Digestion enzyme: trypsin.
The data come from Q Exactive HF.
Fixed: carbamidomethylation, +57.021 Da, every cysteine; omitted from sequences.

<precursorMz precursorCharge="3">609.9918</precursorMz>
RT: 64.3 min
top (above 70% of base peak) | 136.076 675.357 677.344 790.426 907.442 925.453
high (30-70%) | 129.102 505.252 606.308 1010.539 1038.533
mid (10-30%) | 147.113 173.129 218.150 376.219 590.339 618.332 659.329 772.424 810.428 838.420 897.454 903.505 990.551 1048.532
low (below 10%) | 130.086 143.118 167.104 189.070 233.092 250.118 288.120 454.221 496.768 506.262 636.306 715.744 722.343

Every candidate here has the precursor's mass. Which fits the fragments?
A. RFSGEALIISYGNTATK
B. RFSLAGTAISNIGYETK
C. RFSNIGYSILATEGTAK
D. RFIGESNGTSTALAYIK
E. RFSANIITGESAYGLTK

Select C (RFSNIGYSILATEGTAK). Matched b and y ion counts: 1 for A, 1 for B, 14 for C, 1 for D and 3 for E.

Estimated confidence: 99%
Marked peaks: 129.102 -> y1-18 | 130.086 -> y1-17 | 136.076 -> Imm-Y | 147.113 -> y1 | 218.150 -> y2 | 288.120 -> int TEG | 376.219 -> y4 | 454.221 -> b8-18^2 | 505.252 -> b4 | 590.339 -> a5 | 606.308 -> y6 | 618.332 -> b5 | 659.329 -> y7-18 | 675.357 -> b6 | 677.344 -> y7 | 772.424 -> y8-18 | 790.426 -> y8 | 810.428 -> a7 | 838.420 -> b7 | 897.454 -> a8 | 903.505 -> y9 | 907.442 -> b8-18 | 925.453 -> b8 | 990.551 -> y10 | 1010.539 -> a9 | 1038.533 -> b9